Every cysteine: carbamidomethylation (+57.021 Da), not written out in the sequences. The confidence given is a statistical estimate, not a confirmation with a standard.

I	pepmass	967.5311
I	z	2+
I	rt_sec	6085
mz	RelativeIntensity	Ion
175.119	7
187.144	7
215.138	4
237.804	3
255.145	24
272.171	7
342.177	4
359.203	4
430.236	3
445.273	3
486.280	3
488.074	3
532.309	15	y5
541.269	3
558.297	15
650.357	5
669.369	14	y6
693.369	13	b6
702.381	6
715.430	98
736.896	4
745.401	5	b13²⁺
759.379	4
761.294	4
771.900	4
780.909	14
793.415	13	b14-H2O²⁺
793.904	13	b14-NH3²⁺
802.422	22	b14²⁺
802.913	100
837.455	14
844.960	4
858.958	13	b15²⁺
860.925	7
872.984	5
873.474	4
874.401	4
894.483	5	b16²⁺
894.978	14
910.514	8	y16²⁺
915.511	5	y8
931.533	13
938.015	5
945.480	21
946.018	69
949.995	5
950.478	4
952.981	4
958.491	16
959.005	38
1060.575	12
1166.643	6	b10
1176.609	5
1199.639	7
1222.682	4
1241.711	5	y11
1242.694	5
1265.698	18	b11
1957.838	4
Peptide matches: {"[Carbamyl]-APIRPDLVNFVHSNIAK": "80%"}
Measured neutral mass: 1933.048 Da

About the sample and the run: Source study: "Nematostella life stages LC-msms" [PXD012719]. Sample organism: Nematostella vectensis. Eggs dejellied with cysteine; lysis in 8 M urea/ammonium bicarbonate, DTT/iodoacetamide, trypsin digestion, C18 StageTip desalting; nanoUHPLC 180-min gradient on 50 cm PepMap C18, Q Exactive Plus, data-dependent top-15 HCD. Digestion enzyme: trypsin. Fragmentation was carried out by HCD.